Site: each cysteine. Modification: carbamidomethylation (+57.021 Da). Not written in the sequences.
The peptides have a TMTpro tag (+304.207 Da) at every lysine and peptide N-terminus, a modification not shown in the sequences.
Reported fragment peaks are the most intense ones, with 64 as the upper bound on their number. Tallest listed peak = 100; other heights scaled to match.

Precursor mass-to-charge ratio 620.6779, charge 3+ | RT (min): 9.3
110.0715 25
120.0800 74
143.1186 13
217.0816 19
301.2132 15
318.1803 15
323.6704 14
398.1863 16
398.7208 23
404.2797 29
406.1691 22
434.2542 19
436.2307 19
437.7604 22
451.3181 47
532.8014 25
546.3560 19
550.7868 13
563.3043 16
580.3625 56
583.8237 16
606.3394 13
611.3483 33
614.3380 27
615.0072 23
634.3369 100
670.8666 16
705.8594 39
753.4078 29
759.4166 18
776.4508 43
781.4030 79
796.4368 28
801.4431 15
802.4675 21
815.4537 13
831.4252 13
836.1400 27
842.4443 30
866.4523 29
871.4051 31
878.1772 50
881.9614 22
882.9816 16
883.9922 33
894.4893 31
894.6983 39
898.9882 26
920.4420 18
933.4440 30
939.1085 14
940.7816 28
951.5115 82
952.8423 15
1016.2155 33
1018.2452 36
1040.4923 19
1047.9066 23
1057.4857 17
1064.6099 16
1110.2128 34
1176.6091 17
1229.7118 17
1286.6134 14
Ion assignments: y1 +K = 451.32, y2 +E = 580.36, y4 +TD = 796.44, y4^2+ = 398.72, b1 +E = 434.25, b2 +E = 563.30, b3 +A = 634.34, b4 +F = 781.40, b5 +L = 894.49, b6 +G = 951.51, b7 +I = 1064.61, a3 = 606.34, a4 = 753.41, prec-NH3^3+ = 615.01, int. FLG = 318.18, imm. F = 120.08
First choice: EEAFLGITDEK (99%)
Modifications: only the fixed ones
Theoretical neutral mass: 1859.0173 Da
Intensity explained: 37%
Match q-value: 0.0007
Precursor neutral mass: 1859.012 Da
Order taken from the database: T8-D9

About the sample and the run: organism=Homo sapiens. Recorded for this sample: run type: fraction series; material: spinal cord tissue; extract: high-pH reversed-phase peptide fraction; fraction: 60. The digestion used trypsin. These are HCD spectra acquired on Orbitrap Astral.